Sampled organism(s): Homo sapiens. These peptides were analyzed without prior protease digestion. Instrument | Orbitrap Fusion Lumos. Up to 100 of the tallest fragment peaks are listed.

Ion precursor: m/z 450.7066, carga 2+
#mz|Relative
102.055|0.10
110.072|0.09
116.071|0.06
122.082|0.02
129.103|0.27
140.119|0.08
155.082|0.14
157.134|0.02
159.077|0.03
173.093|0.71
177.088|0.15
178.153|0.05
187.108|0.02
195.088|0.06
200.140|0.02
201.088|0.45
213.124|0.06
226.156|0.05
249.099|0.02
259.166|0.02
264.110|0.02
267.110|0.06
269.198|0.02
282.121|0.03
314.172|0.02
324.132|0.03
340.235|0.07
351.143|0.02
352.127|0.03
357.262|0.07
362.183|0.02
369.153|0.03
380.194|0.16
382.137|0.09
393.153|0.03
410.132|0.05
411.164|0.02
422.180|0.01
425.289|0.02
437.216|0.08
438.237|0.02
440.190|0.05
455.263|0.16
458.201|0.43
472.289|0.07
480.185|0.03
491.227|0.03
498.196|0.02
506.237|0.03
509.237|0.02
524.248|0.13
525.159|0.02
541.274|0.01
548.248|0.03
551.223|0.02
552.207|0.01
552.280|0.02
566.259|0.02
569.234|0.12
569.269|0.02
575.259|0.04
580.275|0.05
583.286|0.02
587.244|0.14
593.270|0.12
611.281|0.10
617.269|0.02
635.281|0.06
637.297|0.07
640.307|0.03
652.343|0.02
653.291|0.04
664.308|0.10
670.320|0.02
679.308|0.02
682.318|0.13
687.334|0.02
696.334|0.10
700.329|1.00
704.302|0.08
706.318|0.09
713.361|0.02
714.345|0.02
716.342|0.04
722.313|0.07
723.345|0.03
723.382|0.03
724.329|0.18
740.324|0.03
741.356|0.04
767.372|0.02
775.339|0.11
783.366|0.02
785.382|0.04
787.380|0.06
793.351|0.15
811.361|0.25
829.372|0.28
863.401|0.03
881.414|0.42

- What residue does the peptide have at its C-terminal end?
  A, alanine.

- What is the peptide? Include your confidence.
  {"AELEHGSSA": "confident, 99%"}

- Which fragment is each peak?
  102.06 = immonium E | 110.07 = immonium H | 159.08 = y2-H2O+ | 173.09 = a2+ | 177.09 = y2+ | 195.09 = internal-HG | 201.09 = b2+ | 249.10 = internal-EH-H2O | 264.11 = internal-HGS-H2O | 267.11 = internal-EH | 282.12 = internal-HGS | 314.17 = b3+ | 324.13 = internal-EHG | 362.18 = internal-LEH-H2O | 369.15 = internal-HGSS | 380.19 = internal-LEH | 411.16 = internal-EHGS | 437.22 = internal-LEHG | 440.19 = y5-H2O+ | 458.20 = y5+ | 509.24 = internal-ELEH | 552.28 = a5+ | 569.23 = y6-H2O+ | 580.28 = b5+ | 587.24 = y6+ | 637.30 = b6+ | 682.32 = y7-H2O+ | 696.33 = a7+ | 700.33 = y7+ | 706.32 = b7-H2O+ | 724.33 = b7+ | 783.37 = a8+ | 793.35 = b8-H2O+ | 811.36 = b8+ | 829.37 = y8+

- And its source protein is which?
  Neuronal pentraxin receptor (NPTXR, O95502), residues 279 to 287.

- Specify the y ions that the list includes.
  y2, y5, y6, y7 and y8.

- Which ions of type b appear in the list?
  b2, b3, b5, b6, b7 and b8.